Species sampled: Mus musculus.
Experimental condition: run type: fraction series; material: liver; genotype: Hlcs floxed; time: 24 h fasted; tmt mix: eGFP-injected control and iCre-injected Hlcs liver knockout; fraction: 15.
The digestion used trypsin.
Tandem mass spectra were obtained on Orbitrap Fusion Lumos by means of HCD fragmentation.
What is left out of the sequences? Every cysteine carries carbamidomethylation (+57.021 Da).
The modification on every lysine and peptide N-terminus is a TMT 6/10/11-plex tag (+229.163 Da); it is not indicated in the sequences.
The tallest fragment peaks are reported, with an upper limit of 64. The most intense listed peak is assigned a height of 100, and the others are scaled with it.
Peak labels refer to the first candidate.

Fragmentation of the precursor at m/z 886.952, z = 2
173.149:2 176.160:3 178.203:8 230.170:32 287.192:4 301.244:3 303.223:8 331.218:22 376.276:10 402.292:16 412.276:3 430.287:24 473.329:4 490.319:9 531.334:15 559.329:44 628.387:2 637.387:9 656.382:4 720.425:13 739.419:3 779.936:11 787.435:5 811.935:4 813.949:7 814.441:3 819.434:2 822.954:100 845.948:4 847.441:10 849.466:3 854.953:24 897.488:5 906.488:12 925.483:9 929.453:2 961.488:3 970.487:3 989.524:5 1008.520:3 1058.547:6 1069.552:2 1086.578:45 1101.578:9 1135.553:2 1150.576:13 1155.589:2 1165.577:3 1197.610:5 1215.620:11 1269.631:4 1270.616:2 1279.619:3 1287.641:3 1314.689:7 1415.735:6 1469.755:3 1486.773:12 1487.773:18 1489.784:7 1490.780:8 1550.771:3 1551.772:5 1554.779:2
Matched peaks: 376.28 y1 +K, 490.32 y2 +N, 637.39 y3 +F, 970.49 y6 +GEM[Oxidation], 331.22 b1 +T, 430.29 b2 +V, 559.33 b3 +E, 656.38 b4 +P, 720.43 y4-CH4SO, 849.47 y5-CH4SO, 906.49 y6-CH4SO, 1150.58 y8-CH4SO, 1279.62 y9-CH4SO, 412.28 b2-H2O, 739.42 b5-CH4SO, 925.48 b7-CH4SO, 303.22 a1, 402.29 a2, 531.33 a3, 628.39 a4, 854.95 p-CH4SO++, 230.17 tag ion
Assignment: TVEPM[Oxidation]GEM[Oxidation]FNK
Confidence: 99%
Close rivals: none
Modified residues: oxidation on M5 and oxidation on M8
Elemental formula: C71[13C]8H127N15[15N]2O24S2
Calculated monoisotopic mass: 1771.8890 Da
Intensity explained: 44%
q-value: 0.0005
Protein: Apolipoprotein A-IV (Apoa4, P06728)
Location: 306-316
Order not fixed by the main ion series: G6-M8